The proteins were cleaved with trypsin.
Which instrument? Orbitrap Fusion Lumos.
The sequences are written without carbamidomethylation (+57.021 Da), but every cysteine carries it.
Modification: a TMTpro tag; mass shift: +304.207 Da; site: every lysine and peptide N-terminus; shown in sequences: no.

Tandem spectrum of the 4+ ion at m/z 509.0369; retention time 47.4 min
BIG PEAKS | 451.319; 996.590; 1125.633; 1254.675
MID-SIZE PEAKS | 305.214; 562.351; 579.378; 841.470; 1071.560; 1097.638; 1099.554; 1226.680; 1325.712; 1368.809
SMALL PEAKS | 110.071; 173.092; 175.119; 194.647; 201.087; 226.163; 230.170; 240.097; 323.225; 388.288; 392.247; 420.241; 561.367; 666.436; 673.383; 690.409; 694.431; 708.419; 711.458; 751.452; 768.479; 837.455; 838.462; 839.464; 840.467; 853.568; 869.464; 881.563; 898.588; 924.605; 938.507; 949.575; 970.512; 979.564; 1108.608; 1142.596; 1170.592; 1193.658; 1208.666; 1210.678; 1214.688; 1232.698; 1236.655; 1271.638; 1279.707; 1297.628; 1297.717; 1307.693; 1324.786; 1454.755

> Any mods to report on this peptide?
No, none.

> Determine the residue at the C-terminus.
K, lysine.

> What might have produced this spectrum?
- RLHGLDEEAEQK: 99%

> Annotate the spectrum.
110.071 -> Imm-H | 173.092 -> int EA-CO | 201.087 -> int EA | 226.163 -> y1++ | 305.214 -> intact tag | 451.319 -> y1+ | 561.367 -> y2-H2O+ | 562.351 -> y2-NH3+ | 579.378 -> y2+ | 690.409 -> y3-H2O+ | 694.431 -> b3-NH3+ | 708.419 -> y3+ | 711.458 -> b3+ | 751.452 -> b4-NH3+ | 768.479 -> b4+ | 853.568 -> a5+ | 881.563 -> b5+ | 979.564 -> b6-NH3+ | 996.590 -> b6+ | 1097.638 -> a7+ | 1108.608 -> b7-NH3+ | 1125.633 -> b7+ | 1226.680 -> a8+ | 1236.655 -> b8-H2O+ | 1254.675 -> b8+ | 1297.717 -> a9+ | 1307.693 -> b9-H2O+ | 1325.712 -> b9+ | 1454.755 -> b10+

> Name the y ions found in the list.
y1, y2 and y3.

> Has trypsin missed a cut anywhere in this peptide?
1 skipped, after R1.

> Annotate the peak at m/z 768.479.
Ion: b4+. m/z: 768.479. Corresponds to the first 4 residues (RLHG), charge 1+.